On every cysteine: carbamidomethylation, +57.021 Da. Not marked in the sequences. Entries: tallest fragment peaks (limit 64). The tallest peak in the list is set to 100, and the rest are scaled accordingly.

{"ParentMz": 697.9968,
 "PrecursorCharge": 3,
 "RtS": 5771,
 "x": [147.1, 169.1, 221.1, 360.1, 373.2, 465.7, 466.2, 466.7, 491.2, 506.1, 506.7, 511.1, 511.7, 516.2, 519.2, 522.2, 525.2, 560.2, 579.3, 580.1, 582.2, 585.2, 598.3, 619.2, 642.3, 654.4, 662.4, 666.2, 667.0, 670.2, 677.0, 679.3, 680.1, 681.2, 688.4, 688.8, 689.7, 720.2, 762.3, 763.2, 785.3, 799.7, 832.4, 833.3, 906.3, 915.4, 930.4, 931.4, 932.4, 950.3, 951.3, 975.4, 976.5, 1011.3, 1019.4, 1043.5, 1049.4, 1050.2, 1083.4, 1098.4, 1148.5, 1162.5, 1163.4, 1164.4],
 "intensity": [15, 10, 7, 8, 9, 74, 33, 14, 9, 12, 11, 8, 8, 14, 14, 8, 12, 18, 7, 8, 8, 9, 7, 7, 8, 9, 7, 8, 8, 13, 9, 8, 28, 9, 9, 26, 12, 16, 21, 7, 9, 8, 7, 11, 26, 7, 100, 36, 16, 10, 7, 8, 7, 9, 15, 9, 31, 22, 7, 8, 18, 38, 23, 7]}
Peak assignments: y1 (147.1), b3 (373.2), y9 2+ (465.7), b9-H2O 2+ (516.2), y4 (519.2), y10 2+ (522.2), b9 2+ (525.2), b10 2+ (582.2), b12 2+ (666.2), y13 2+ (688.8), y7 (762.3), y7 iso1 (763.2), y8 (833.3), y9 (930.4), y9 iso1 (931.4), b8 (950.3), b8 iso1 (951.3), y10 (1043.5), b9 (1049.4), b9 iso1 (1050.2), b10 (1162.5), b10 iso1 (1163.4)
Sequences that fit:
* KDEPMDM[Oxidation]SVIPAGGEPFQK - 65%
* KDEPM[Oxidation]DMSVIPAGGEPFQK - 30%
The site of the modification is ambiguous.
Protein's organism: Mus musculus

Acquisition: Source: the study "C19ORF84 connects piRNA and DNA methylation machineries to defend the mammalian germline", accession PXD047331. Material from Mus musculus was analysed. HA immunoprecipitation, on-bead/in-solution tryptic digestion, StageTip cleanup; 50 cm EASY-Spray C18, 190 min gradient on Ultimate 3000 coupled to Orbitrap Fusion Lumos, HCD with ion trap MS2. Protein digestion was performed with trypsin. Spectra from Orbitrap Fusion Lumos, fragmentation method HCD. Low-resolution MS/MS; allow 0.5 m/z on fragment masses.